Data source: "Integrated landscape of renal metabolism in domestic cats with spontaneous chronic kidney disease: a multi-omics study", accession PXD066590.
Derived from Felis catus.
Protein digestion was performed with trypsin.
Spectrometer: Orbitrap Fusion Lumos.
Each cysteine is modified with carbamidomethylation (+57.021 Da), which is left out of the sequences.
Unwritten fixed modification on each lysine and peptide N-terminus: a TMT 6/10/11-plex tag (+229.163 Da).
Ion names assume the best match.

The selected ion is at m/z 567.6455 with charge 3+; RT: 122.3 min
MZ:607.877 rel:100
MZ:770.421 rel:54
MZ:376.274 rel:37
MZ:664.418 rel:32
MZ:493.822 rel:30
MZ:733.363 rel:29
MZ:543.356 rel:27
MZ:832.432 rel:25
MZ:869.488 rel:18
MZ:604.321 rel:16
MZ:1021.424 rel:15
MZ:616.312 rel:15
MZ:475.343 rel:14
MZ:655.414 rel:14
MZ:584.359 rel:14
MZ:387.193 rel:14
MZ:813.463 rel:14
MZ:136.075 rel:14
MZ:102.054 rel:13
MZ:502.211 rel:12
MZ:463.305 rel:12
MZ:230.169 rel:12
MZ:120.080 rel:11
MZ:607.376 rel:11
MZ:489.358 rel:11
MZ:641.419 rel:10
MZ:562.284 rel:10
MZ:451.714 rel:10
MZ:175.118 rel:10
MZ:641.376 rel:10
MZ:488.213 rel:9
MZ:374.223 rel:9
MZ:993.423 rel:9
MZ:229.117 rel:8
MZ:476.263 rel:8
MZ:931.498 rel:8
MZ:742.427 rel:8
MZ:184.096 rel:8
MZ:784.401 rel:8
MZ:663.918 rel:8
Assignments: {"y1+ +R": 175.118, "y4+ +GIM": 476.263, "y5+ +Q": 604.321, "y6+ +E": 733.363, "y7+ +V": 832.432, "y8+ +V": 931.498, "b2+ +GS": 374.223, "b4+ +PL": 584.359, "b5+ +G": 641.376, "b6+ +E": 770.421, "b7+ +V": 869.488, "a6+": 742.427, "imm E": 102.054, "intact tag": 230.169}
Assignment: GSPLGEVVEQGIMR
Assignment confidence: almost certain
PTMs: only the fixed ones; Calculated mass: 1699.9130 Da; Matched intensity: 34%; Cleavages seen: 9 of 13; Protein match: Small ribosomal subunit protein mS29 (DAP3, A0ABI7WXA9); Taxon: Felis catus; Precursor neutral mass: 1699.915 Da